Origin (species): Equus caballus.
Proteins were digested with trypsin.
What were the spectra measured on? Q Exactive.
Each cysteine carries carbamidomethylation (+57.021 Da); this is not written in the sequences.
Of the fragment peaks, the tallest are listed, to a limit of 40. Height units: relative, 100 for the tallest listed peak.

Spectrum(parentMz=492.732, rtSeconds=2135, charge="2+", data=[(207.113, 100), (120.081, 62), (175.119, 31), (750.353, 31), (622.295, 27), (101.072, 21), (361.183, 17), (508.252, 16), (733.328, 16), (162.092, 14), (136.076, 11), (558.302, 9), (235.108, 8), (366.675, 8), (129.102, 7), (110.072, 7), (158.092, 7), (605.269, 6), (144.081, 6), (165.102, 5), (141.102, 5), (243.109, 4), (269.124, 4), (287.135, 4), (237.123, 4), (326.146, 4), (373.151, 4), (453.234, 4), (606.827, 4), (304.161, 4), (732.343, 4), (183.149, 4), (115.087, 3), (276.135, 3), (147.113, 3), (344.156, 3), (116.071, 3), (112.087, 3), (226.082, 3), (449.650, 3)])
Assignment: SFQNFGER
How sure: very strong, 99%
PTMs: none | Formula: C43H61N13O14 | Calculated monoisotopic mass: 983.4461 Da | Cleavages seen: 6 of 7 | Protein's organism: Equus caballus | Precursor neutral mass: 983.449 Da | Cleavage: one end was not made by the enzyme
Fragment annotation: 175.119 -> y(1) +R; 304.161 -> y(2) +E; 361.183 -> y(3) +G; 508.252 -> y(4) +F; 622.295 -> y(5) +N; 750.353 -> y(6) +Q; 235.108 -> b(2) +SF; 158.092 -> y(1)-NH3; 287.135 -> y(2)-NH3; 344.156 -> y(3)-NH3; 605.269 -> y(5)-NH3; 732.343 -> y(6)-H2O; 733.328 -> y(6)-NH3; 366.675 -> y(6)-H2O++; 207.113 -> a(2); 243.109 -> internal QN; 276.135 -> internal FQ; 101.072 -> immonium Q; 112.087 -> immonium R-NH3; 120.081 -> immonium F